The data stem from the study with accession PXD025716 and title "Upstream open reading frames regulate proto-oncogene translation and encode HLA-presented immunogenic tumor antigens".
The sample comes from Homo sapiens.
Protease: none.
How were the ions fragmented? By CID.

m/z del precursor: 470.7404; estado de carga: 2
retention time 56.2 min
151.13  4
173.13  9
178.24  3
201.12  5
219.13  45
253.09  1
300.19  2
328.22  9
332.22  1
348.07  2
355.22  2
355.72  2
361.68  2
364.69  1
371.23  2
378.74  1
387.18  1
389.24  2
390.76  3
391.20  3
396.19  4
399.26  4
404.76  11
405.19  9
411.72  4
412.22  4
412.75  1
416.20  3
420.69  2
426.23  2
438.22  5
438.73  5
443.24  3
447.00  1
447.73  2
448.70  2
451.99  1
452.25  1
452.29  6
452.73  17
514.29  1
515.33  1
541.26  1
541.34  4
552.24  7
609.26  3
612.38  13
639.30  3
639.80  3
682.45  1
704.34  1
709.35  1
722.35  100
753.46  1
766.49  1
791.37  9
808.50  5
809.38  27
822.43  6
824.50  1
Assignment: DHEGLGISI
Confidence in the match: 0.98
Other candidates: nothing close
Mods: none | Calculated monoisotopic mass: 939.4662 Da | Precursor mass error: +0.1 ppm | Matched intensity: 58% | Bond coverage: 5 of 8 | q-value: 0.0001 | Taxon: Homo sapiens | Neutral mass: 939.466 Da
Peak identities:
151.13  4 ?
173.13  9 ?
178.24  3 ?
201.12  5 y2-H2O
219.13  45 y2
253.09  1 b2
300.19  2 ?
328.22  9 ?
332.22  1 y3
348.07  2 ?
355.22  2 ?
355.72  2 ?
361.68  2 b7++
364.69  1 ?
371.23  2 y4-H2O
378.74  1 ?
387.18  1 ?
389.24  2 y4
390.76  3 ?
391.20  3 ?
396.19  4 b8-H2O++
399.26  4 ?
404.76  11 ?
405.19  9 b8++
411.72  4 ?
412.22  4 ?
412.75  1 ?
416.20  3 ?
420.69  2 ?
426.23  2 ?
438.22  5 ?
438.73  5 ?
443.24  3 ?
447.00  1 ?
447.73  2 ?
448.70  2 ?
451.99  1 ?
452.25  1 ?
452.29  6 ?
452.73  17 ?
514.29  1 ?
515.33  1 ?
541.26  1 ?
541.34  4 ?
552.24  7 b5
609.26  3 b6
612.38  13 ?
639.30  3 ?
639.80  3 ?
682.45  1 ?
704.34  1 b7-H2O
709.35  1 ?
722.35  100 b7
753.46  1 ?
766.49  1 ?
791.37  9 b8-H2O
808.50  5 ?
809.38  27 b8
822.43  6 ?
824.50  1 ?
Likely interfering peptide: TRIGLAPVL (2+, m/z 470.30): y3 = 328.22, y4 = 399.26, b5 = 541.34, b6 = 612.38, y7 = 682.45, b8 = 808.50